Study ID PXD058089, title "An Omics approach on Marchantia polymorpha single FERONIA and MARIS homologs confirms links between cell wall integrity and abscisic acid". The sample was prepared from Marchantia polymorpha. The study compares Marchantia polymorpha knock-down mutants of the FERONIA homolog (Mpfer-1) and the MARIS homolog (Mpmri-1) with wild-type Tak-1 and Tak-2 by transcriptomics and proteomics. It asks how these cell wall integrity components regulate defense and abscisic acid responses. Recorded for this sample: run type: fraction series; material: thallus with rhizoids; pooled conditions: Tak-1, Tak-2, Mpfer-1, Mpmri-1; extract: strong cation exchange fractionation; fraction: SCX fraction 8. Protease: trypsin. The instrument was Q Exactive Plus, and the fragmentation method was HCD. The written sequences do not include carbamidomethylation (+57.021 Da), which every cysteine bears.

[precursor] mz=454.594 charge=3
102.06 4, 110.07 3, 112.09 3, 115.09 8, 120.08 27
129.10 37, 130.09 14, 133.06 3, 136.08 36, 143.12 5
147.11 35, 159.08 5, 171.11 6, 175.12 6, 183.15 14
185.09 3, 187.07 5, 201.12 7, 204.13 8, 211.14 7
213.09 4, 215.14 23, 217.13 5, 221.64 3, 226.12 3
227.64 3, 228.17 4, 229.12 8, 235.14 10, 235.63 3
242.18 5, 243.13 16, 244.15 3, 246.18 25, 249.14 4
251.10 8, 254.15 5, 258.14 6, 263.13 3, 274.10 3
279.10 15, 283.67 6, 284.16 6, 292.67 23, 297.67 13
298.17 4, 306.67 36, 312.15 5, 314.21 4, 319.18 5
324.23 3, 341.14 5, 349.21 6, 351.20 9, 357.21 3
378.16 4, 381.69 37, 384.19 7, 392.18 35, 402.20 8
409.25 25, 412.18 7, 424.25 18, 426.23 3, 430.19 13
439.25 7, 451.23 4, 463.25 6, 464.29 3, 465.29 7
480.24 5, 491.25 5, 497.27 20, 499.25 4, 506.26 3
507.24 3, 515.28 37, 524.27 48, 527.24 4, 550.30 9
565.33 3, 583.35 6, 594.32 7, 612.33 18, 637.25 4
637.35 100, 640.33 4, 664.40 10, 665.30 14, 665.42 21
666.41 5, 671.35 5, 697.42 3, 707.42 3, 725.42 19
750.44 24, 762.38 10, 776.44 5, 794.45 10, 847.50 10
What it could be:
1. LKDASPLLDYVK, 99%
Modifications: none
Monoisotopic mass: 1360.7602 Da
Bonds covered: 9 of 11
Neutral mass: 1360.760 Da
Matched peaks: y1-H2O at 129.10 | y1-NH3 at 130.09 | immonium Y at 136.08 | y1 at 147.11 | internal-AS at 159.08 | internal-PL-CO at 183.15 | internal-SP at 185.09 | internal-DA at 187.07 | internal-LD-CO at 201.12 | internal-PL at 211.14 | y2-H2O at 228.17 | internal-LD at 229.12 | b2 at 242.18 | y2 at 246.18 | b5-H2O 2+ at 249.14 | internal-DY-CO at 251.10 | b5 2+ at 258.14 | internal-DAS at 274.10 | internal-DY at 279.10 | b6-H2O 2+ at 297.67 | b6 2+ at 306.67 | y5 2+ at 319.18 | internal-PLL at 324.23 | b3 at 357.21 | internal-DYV at 378.16 | internal-LDY at 392.18 | internal-KDAS at 402.20 | y3 at 409.25 | y7 2+ at 424.25 | internal-PLLD at 439.25 | internal-LDYV at 491.25 | b5-H2O at 497.27 | y4-H2O at 506.26 | y4-NH3 at 507.24 | b5 at 515.28 | y4 at 524.27 | b6-H2O at 594.32 | b6 at 612.33 | y5 at 637.35 | b7 at 725.42 | y6 at 750.44 | y7 at 847.50